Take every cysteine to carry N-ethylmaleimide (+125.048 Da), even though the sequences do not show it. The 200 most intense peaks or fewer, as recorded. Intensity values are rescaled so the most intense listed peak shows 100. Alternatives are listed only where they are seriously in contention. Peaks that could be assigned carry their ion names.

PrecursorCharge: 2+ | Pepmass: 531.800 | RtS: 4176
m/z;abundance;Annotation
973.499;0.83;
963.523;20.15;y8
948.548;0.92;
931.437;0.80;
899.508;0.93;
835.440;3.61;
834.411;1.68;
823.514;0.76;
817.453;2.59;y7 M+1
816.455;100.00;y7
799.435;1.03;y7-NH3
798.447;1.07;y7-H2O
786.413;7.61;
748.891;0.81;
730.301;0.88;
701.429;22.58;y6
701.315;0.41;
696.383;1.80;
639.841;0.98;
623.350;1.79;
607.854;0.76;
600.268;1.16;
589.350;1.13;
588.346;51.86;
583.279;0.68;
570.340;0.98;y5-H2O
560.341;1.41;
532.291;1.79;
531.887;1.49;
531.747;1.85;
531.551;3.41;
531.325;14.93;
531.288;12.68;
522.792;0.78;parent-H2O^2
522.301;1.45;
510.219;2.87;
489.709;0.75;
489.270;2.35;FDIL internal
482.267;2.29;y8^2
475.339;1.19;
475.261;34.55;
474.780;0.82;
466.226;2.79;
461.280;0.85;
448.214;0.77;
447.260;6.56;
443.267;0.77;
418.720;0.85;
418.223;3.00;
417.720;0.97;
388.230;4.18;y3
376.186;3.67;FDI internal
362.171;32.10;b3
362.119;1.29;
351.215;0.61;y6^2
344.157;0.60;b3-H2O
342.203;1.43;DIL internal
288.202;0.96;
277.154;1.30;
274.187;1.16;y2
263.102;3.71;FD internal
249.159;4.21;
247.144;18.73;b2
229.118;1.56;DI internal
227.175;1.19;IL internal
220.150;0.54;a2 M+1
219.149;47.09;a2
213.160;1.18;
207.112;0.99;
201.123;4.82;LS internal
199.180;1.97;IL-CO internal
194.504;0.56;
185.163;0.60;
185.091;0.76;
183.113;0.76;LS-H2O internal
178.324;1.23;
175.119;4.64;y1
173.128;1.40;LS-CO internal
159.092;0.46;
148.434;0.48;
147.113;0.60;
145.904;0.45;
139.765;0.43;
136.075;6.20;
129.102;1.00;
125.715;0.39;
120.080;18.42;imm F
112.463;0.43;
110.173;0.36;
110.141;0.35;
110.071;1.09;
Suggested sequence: VFDILSNVR
Probability correct: 99%
Not ruled out: none in contention
Modified residues: none
Chemical formula: C48H79N13O14
Calculated mass: 1061.5869 Da
Bond coverage: 6 of 8

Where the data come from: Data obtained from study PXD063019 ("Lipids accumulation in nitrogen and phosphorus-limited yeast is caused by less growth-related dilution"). Organisms in this study: Yarrowia lipolytica and Rhodotorula toruloides. Conditions of this sample: strain: IFO0880; material: cells; method: label-free data-dependent acquisition, Orbitrap Fusion Lumos. Peptides were generated by digestion with trypsin. The fragmentation method was HCD.